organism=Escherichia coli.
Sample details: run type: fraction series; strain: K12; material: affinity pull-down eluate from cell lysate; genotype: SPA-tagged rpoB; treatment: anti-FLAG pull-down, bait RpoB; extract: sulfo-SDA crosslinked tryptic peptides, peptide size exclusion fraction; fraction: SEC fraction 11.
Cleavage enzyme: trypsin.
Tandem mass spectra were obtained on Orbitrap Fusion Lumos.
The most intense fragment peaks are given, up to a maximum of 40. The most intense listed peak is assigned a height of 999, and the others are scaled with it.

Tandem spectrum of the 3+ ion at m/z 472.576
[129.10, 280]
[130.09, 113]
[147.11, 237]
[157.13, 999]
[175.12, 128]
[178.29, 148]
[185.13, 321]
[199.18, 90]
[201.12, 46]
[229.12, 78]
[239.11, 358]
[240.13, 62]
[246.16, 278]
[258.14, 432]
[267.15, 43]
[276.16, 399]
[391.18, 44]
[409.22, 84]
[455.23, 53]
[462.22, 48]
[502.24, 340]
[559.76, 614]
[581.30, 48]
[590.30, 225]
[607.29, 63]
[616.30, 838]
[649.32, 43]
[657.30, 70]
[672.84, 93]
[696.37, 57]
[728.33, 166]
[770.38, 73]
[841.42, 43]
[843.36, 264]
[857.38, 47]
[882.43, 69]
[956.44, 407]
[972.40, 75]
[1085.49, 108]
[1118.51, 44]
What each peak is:
- y1 +K, 147.11
- y2 +E, 276.16
- y3 +D, 391.18
- y4 +A, 462.22
- y9(2+), 502.24
- y10 +D, 1118.51
- y10(2+), 559.76
- y11(2+) +I, 616.30
- y12(2+) +L, 672.84
- b2 +AL, 185.13
- y1-18, 129.10
- y1-17, 130.09
- y2-18, 258.14
- y11-18(2+), 607.29
- a2, 157.13
- internal ID-28, 201.12
- internal ID, 229.12
Top hit: ALIDAARNEADEK, very strong, 99%
Modifications: none; Bonds covered: 8 of 12; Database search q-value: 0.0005; From protein: RNA polymerase-associated protein RapA (rapA, P60241)